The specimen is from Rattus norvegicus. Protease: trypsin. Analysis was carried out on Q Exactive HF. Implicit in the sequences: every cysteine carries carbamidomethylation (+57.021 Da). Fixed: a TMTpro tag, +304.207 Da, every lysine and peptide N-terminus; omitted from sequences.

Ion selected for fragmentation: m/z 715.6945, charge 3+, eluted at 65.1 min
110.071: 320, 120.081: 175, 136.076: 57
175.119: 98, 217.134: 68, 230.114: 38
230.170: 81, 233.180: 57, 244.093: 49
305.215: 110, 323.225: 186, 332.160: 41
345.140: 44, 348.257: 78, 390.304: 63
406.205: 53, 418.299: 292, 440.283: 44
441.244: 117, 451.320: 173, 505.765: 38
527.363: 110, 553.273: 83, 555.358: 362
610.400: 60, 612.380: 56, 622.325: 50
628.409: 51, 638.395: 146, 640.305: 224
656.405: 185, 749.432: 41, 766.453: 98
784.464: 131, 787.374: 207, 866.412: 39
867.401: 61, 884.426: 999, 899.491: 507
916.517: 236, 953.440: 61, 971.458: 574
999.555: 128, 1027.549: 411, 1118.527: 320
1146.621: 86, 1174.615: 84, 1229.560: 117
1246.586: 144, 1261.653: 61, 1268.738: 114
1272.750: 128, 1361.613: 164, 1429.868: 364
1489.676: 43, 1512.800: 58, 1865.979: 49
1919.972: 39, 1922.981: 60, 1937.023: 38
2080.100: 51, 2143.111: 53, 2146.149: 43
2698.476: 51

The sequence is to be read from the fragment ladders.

The precursor at m/z 715.6945, charge 3+, has a neutral mass of 2144.062 Da.

y ladder (C-terminus first), start = water + proton (19.018):
y1 175.119: +156.101 = R
y 406.205: +231.086 = a mass that would fit A + C(+57.02)
y 553.273: +147.068 = F
y 640.305: +87.032 = S
y 787.374: +147.069 = F
y 884.426: +97.052 = P
y 971.458: +87.032 = S
y 1118.527: +147.069 = F
y 1246.586: +128.059 = Q
y 1361.613: +115.027 = D
y 1489.676: +128.063 = Q
The last y ion falls 655.39 short of MH+, which corresponds to an open gap

b ions: N-terminus first, starting mass one proton (1.007):
b1 418.299: +417.292 = L/I with the terminal +304.21
b2 555.358: +137.059 = H
b3 656.405: +101.047 = T
b4 784.464: +128.059 = Q
b5 899.491: +115.027 = D
b6 1027.549: +128.058 = Q
b7 1174.615: +147.066 = F
b8 1261.653: +87.038 = S

These singly charged ions give only part of the sequence: LHTQDQFSPFSF<231.086>R. I and L are not distinguished.

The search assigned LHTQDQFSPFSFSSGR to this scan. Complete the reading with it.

231.086 Da is SSG, whose residues add up to 231.086.
Its calculated mass is 2144.061 Da, and the precursor gives 2144.062.

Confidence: 0.99
Interpreted peaks: 175.119 is y1 | 406.205 is y4 | 553.273 is y5 | 640.305 is y6 | 787.374 is y7 | 884.426 is y8 | 971.458 is y9 | 1118.527 is y10 | 1246.586 is y11 | 1361.613 is y12 | 1489.676 is y13 | 418.299 is b1 | 555.358 is b2 | 656.405 is b3 | 784.464 is b4 | 899.491 is b5 | 1027.549 is b6 | 1174.615 is b7 | 1261.653 is b8 | 866.412 is y8-H2O | 867.401 is y8-NH3 | 953.440 is y9-H2O | 1229.560 is y11-NH3 | 638.395 is b3-H2O | 766.453 is b4-H2O | 441.244 is b5-H2O++ | 505.765 is b6-NH3++ | 622.325 is b8-H2O++ | 390.304 is a1 | 527.363 is a2 | 628.409 is a3 | 999.555 is a6 | 1146.621 is a7 | 230.114 is internal TQ | 244.093 is internal QD | 332.160 is internal FSP | 345.140 is internal TQD | 110.071 is immonium H | 120.081 is immonium F | 305.215 is whole tag